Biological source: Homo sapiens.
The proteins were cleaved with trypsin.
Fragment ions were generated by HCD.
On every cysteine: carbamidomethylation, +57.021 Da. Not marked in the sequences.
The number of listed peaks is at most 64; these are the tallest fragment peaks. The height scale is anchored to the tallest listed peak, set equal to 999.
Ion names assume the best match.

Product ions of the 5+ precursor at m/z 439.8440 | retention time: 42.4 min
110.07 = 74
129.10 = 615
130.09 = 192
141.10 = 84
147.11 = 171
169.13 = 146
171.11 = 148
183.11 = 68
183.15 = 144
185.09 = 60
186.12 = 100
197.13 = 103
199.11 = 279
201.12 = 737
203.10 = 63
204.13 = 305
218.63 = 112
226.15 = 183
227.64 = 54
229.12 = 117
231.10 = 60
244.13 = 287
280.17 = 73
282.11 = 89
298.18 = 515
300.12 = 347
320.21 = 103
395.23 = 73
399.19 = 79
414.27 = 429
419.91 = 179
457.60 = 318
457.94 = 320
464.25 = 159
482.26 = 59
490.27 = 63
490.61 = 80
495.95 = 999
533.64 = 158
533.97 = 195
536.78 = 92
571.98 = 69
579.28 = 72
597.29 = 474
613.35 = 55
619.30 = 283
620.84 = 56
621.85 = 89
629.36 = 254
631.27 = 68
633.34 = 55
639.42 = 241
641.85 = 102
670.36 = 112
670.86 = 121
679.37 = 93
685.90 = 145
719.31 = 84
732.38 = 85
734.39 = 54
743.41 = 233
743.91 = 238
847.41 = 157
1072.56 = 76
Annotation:
ion	m/z
y1	147.11
y2	204.13
y4	414.27
y6	639.42
y6^2+	320.21
y11^2+	629.36
y11^3+	419.91
y12^2+	685.90
y12^3+	457.60
y13^2+	743.41
y13^3+	495.95
y14^3+	533.64
y15^3+	571.98
y17^3+	633.34
b2	199.11
b3	298.18
b4	395.23
b5	482.26
b6	597.29
y1-18	129.10
y1-17	130.09
y2-18	186.12
y11-17^2+	620.84
b3-18	280.17
b5-18	464.25
b6-18	579.28
a2	171.11
PV-28 internal	169.13
IS-18 internal	183.11
PS internal	185.09
PV internal	197.13
IS internal	201.12
KP internal	226.15
DI internal	229.12
PSD-18 internal	282.11
PSD internal	300.12
VPSD internal	399.19
y12^3+ M+1	457.94
y14^3+ M+1	533.97
y13^2+ M+1	743.91
Possible sequences:
* TPVPSDIDISRSCKPKPIGK [98%]
Precursor error: +2.6 ppm; Species: Homo sapiens; Measured neutral mass: 2194.184 Da; Order not shown by the fragments: T1-P2, S10-K14, P15-K16, P17-I18